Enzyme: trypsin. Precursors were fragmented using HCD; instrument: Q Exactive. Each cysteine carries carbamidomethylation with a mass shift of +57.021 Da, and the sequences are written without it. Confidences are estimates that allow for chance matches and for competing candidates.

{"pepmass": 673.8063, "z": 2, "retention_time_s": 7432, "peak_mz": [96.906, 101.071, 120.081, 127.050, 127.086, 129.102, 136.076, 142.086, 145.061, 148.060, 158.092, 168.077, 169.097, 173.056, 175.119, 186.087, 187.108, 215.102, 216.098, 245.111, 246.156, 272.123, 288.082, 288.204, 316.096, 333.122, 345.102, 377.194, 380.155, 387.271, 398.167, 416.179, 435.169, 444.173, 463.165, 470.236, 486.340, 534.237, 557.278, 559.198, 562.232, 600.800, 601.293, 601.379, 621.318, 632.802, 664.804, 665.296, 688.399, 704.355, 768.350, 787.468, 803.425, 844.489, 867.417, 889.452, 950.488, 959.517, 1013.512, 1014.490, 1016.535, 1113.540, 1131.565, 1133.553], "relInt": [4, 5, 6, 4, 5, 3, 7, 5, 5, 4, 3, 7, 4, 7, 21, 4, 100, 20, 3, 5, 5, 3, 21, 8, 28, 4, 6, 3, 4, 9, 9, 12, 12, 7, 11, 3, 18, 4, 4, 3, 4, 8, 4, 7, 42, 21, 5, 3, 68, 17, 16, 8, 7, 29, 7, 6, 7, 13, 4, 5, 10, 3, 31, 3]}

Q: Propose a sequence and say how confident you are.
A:
1. QGM(+15.99)FVM(+15.99)PFMAR 99%

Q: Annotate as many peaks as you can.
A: a1 at 101.071; immonium F at 120.081; a2 at 158.092; b2-18 at 168.077; y1 at 175.119; b2 at 186.087; y2 at 246.156; b3-17 at 316.096; b3 at 333.122; y3 at 377.194; b4-17 at 463.165; b5-17 at 562.232; y5 at 621.318; p-18(2+) at 664.804; p-17(2+) at 665.296; y6-64 at 704.355; y6 at 768.350; y7-64 at 803.425; y7 at 867.417; y8-64 at 950.488; y8 at 1014.490

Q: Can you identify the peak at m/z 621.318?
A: m/z 621.318 is identified as y5, representing the last 5 residues (PFMAR), charge 1+.

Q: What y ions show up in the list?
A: y1, y2, y3, y5, y6, y7 and y8.

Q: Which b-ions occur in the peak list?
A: b2 and b3.

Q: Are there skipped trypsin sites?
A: No site was missed.